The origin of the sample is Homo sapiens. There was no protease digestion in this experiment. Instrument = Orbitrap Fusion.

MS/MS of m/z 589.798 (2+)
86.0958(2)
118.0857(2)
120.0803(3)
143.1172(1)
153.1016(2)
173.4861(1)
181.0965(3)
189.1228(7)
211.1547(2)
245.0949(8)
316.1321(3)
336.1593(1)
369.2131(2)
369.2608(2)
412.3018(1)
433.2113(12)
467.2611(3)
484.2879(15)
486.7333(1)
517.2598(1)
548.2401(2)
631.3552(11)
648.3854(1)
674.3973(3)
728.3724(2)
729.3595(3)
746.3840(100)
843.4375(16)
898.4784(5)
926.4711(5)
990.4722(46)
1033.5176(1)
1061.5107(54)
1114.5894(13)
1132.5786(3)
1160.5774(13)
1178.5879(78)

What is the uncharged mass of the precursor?
Using (m/z − 1.00728) × 2, the mass is 1177.581 Da.

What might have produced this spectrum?
RVLDFDPM[+15.9949]AV
Probability correct: 99%

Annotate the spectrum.
y1 118.0857
y2 189.1228
y3 336.1593
y4 433.2113
y5 548.2401
b3 369.2608
b4 484.2879
b5 631.3552
b6 746.3840
b7 843.4375
b8 990.4722
b9 1061.5107
y4-CH4SO 369.2131
b4-NH3 467.2611
b6-H2O 728.3724
b6-NH3 729.3595
b8-CH4SO 926.4711
b8-H2O++ 486.7333
a9 1033.5176
precursor 1178.5879
PM[+15.9949] internal 245.0949
PM[+15.9949]A internal 316.1321
imm. L/I 86.0958
imm. F 120.0803

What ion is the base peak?
Identity of m/z 746.3840: b6 - the first 6 residues (RVLDFD), charge 1+.

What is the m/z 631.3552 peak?
That's b5 at m/z 631.3552, in other words the first 5 residues (RVLDF), charge 1+.

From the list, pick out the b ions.
b3, b4, b5, b6, b7, b8 and b9.